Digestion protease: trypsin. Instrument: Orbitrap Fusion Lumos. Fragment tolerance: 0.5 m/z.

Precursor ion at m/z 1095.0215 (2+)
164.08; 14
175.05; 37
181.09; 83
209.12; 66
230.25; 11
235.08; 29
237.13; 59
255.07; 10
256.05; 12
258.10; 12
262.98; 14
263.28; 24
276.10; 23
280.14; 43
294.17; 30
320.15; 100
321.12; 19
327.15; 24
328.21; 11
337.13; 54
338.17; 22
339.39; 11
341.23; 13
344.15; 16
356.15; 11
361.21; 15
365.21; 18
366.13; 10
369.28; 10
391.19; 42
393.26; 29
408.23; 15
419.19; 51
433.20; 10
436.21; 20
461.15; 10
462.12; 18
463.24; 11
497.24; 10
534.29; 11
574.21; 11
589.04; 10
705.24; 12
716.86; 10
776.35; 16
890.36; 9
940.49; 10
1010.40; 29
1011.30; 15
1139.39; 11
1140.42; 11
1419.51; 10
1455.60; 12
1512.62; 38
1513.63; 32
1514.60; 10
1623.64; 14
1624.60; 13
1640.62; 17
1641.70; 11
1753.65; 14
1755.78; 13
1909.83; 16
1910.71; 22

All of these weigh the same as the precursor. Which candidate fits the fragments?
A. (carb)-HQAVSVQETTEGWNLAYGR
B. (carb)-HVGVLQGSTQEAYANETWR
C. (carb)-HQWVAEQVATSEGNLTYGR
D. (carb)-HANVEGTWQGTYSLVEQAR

Result: B, (carb)-HVGVLQGSTQEAYANETWR. Compare the matched b and y ions: 4 for A, 16 for B, 4 for C and 3 for D.

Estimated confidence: 90%
Peaks accounted for: 181.09 b1 | 337.13 b3 | 280.14 b2 | 1512.62 y13 | 175.05 y1 | 1513.63 y13 iso1 | 1010.40 y8 | 1910.71 y17 iso1 | 436.21 b4 | 462.12 y3 | 1640.62 y14 | 344.15 y2-NH3 | 776.35 y6 | 1909.83 y17 | 1011.30 y8 iso1 | 408.23 a4 | 361.21 y2 | 1623.64 y14-NH3 | 1753.65 y15 | 1624.60 y14-NH3 iso1 | 1455.60 y12 | 705.24 y5 | 574.21 y4-NH3 | 1641.70 y14 iso1 | 1139.39 y9